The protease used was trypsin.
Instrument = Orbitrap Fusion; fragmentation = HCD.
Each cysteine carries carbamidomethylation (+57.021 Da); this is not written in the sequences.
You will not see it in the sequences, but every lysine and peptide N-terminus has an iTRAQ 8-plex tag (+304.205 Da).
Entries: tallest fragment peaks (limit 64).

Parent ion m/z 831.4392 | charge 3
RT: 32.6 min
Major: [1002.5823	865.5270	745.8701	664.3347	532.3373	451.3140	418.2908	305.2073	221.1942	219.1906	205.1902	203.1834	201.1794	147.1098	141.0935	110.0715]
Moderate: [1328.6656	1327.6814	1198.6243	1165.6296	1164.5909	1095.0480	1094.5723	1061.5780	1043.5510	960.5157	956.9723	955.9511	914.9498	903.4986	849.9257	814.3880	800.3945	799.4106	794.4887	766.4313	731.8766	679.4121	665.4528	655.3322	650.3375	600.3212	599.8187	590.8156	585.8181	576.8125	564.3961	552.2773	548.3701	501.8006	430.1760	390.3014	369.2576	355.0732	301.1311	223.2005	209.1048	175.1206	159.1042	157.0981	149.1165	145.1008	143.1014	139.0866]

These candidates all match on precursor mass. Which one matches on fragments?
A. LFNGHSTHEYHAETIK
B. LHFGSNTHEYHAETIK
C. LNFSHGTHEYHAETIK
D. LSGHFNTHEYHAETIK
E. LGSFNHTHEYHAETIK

Choice C (LNFSHGTHEYHAETIK).

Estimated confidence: 99%
Identified fragments:
  110.0715 imm(H)
  209.1048 int(HA)
  301.1311 int(YH)
  390.3014 a1
  418.2908 b1
  451.3140 y1
  501.8006 y6++
  532.3373 b2
  564.3961 y2
  590.8156 b8-H2O++
  599.8187 b8++
  600.3212 b8++ iso1
  655.3322 b9-H2O++
  664.3347 b9++
  665.4528 y3
  679.4121 b3
  745.8701 b10++
  766.4313 b4
  794.4887 y4
  814.3880 b11++
  849.9257 b12++
  865.5270 y5
  903.4986 b5
  955.9511 b14-H2O++
  960.5157 b6
  1002.5823 y6
  1043.5510 b7-H2O
  1061.5780 b7
  1165.6296 y7
  1198.6243 b8
  1327.6814 b9